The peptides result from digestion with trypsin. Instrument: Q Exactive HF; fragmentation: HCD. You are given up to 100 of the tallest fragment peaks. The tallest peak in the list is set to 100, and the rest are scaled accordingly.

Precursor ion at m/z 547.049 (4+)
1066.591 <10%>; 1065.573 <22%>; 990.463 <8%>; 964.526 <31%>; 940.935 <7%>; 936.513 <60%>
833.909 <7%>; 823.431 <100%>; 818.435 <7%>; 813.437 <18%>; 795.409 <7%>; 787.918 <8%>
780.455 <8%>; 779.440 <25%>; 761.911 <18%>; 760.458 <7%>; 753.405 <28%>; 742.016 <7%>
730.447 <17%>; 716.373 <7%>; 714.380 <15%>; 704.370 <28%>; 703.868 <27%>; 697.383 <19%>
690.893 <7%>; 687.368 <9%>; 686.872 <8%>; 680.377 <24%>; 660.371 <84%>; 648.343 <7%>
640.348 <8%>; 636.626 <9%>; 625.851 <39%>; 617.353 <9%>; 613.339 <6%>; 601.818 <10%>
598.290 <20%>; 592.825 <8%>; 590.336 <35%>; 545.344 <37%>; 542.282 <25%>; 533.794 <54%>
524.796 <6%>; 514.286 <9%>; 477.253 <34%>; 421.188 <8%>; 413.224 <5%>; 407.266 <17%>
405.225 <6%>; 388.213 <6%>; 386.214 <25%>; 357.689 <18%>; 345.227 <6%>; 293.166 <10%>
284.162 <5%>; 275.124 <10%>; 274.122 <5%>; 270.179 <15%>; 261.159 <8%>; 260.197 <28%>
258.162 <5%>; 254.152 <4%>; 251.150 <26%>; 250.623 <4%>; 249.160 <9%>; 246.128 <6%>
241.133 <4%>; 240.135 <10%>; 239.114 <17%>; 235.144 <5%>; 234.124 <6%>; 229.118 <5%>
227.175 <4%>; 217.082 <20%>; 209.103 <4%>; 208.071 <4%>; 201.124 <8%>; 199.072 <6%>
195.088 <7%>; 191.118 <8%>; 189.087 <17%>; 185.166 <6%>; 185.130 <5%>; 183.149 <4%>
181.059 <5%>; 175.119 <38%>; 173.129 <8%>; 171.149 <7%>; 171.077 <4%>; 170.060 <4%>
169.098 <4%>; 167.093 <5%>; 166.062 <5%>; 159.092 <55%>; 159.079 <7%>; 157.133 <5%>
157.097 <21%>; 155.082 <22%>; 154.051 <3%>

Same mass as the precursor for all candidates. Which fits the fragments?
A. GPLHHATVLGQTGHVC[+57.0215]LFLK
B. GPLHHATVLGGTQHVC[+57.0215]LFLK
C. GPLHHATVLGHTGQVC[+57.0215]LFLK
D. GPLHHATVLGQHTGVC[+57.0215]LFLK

C
Totals of matched b and y ions: 14 for A, 14 for B, 16 for C and 14 for D.

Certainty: 99%
Assignments: 260.20 is y2 | 407.27 is y3 | 680.38 is y5 | 779.44 is y6 | 964.53 is y8 | 1065.57 is y9 | 601.82 is y10(2+) | 686.87 is y12(2+) | 155.08 is b2 | 405.23 is b4 | 542.28 is b5 | 714.38 is b7 | 357.69 is b7(2+) | 813.44 is b8 | 703.87 is b14(2+) | 753.41 is b15(2+) | 592.83 is y10-H2O(2+) | 514.29 is a5 | 270.18 is internal VLG | 421.19 is internal C[+57.0215]LF | 687.37 is y12(2+)+i | 704.37 is b14(2+)+i